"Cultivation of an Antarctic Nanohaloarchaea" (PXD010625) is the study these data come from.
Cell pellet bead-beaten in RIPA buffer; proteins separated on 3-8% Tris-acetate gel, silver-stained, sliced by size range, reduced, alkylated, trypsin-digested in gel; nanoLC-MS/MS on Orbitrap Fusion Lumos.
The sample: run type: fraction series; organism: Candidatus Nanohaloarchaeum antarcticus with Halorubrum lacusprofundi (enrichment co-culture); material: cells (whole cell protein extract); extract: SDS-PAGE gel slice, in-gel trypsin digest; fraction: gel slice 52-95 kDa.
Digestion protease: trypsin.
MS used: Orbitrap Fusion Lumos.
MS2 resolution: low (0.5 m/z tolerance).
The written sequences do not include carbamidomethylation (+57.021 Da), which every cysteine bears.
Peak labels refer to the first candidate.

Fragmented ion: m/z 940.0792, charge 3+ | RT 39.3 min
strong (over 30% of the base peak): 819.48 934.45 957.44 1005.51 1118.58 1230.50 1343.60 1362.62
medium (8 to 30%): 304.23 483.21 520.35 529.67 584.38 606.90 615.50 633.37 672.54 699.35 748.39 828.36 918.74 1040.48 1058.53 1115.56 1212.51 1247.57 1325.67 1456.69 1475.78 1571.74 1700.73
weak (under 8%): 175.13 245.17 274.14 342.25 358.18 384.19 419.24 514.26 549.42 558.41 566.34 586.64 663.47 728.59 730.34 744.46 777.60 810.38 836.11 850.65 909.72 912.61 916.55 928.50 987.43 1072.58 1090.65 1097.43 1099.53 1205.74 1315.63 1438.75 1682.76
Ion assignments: 175.13 is y1; 304.23 is y2; 419.24 is y3; 520.35 is y4; 633.37 is y5; 748.39 is y6; 819.48 is y7; 934.45 is y8; 1005.51 is y9; 1118.58 is y10; 1247.57 is y11; 1362.62 is y12; 1475.78 is y13; 384.19 is b3; 483.21 is b4; 584.38 is b5; 699.35 is b6; 828.36 is b7; 957.44 is b8; 1058.53 is b9; 529.67 is b9++; 1115.56 is b10; 558.41 is b10++; 1230.50 is b11; 1343.60 is b12; 672.54 is b12++; 1456.69 is b13; 1571.74 is b14; 1700.73 is b15; 730.34 is y6-H2O; 916.55 is y8-H2O; 566.34 is b5-H2O; 810.38 is b7-H2O; 1040.48 is b9-H2O; 1097.43 is b10-H2O; 1212.51 is b11-H2O; 606.90 is b11-H2O++; 1325.67 is b12-H2O; 663.47 is b12-H2O++; 1438.75 is b13-H2O; 777.60 is b14-H2O++; 1682.76 is b15-H2O
Peptide: HDMVTDEETGDLLDELADADLTDER 0.99
Elemental formula: C114H180N30O51S | Calculated monoisotopic mass: 2817.2134 Da | Precursor error: +0.8 ppm | Bond coverage: 22 of 24 | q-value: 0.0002 | Stretches of unproven order: H1-M3